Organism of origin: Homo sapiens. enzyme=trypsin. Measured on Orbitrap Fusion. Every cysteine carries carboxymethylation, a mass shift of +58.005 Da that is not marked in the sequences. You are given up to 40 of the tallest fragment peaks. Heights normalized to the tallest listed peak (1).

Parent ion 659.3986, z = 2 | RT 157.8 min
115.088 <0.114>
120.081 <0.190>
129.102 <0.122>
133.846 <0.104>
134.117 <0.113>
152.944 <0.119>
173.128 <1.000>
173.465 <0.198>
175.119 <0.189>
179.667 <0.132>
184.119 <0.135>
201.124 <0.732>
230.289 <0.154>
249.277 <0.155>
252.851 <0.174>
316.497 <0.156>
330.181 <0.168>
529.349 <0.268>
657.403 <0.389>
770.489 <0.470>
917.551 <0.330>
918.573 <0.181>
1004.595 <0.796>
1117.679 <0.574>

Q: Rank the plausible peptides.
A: TVLSFLQAVLAR [confident]

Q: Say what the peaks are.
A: 175.12 = y1, 529.35 = y5, 657.40 = y6, 770.49 = y7, 917.55 = y8, 1004.60 = y9, 1117.68 = y10, 201.12 = b2, 173.13 = a2, 120.08 = imm. F